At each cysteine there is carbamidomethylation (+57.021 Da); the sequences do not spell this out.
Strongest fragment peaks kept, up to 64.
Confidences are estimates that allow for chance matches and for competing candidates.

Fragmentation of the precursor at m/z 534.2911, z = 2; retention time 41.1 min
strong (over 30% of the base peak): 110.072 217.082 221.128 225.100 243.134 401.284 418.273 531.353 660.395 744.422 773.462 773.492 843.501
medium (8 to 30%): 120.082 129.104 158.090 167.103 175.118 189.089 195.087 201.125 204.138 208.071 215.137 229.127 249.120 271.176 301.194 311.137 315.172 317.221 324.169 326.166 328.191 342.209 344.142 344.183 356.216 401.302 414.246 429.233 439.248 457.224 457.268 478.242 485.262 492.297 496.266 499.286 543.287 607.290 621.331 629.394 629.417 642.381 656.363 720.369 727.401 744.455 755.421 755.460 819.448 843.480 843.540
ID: SHVDLDLLR
Est. probability: 99%
Other contenders: none in contention
Chemical formula: C46H78N14O15
Explained intensity: 29%
Backbone bonds with an ion: 5 of 8
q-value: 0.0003
Source protein: ATP-dependent RNA helicase TDRD9 (Tdrd9, Q14BI7)
Precursor neutral mass: 1066.568 Da
Residues the ladder does not order: S1-H2, L5-D6
Annotated peaks: {"y1 +R": 175.118, "y3 +LL": 401.284, "y5 +LD": 629.394, "y6 +D": 744.422, "y7 +V": 843.501, "b2 +SH": 225.100, "b3 +V": 324.169, "y1-NH3": 158.090, "y2-NH3": 271.176, "y4-NH3": 499.286, "y6-NH3": 727.401, "internal DLD": 344.142, "imm(H)": 110.072}

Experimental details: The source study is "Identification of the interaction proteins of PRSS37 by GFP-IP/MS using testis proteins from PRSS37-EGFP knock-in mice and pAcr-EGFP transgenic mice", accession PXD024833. The sample derives from Mus musculus. Sample conditions: material: testis; genotype: PRSS37-EGFP knock-in heterozygous; extract: anti-GFP immunoprecipitation. Proteolysis: trypsin. Instrument for these spectra: TripleTOF 5600.